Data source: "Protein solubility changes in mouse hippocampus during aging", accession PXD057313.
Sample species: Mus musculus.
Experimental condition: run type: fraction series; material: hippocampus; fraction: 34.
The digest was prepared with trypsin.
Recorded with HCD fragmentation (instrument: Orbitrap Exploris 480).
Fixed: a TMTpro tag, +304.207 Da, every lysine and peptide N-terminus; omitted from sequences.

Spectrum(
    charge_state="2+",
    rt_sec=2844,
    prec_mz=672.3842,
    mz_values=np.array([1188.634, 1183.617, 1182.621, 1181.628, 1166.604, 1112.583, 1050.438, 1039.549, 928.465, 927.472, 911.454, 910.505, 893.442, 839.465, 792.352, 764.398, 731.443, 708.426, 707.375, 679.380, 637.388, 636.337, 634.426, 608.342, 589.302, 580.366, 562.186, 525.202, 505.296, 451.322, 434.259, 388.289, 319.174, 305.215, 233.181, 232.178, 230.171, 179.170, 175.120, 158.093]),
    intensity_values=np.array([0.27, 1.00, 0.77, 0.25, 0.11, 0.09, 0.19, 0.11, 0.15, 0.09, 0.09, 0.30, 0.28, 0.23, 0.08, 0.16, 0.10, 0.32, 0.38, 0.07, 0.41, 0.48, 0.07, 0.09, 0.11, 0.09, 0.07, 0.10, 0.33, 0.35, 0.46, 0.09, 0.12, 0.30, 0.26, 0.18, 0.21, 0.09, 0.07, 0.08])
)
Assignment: EAMAGEK
How sure: almost certain, 99%
Calculated mass: 1342.7412 Da | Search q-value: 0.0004 | Protein: IQ motif and SEC7 domain-containing protein 3 (Iqsec3, Q3TES0) | Protein positions: 1029-1035 | Protein's organism: Mus musculus | Precursor neutral mass: 1342.754 Da | Stretches of unproven order: none
Fragment assignments: 305.22: tag ion; 434.26: b1; 451.32: y1; 505.30: b2; 580.37: y2; 608.34: a3; 636.34: b3; 637.39: y3; 679.38: a4; 707.38: b4; 708.43: y4; 764.40: b5; 839.47: y5; 893.44: b6; 910.51: y6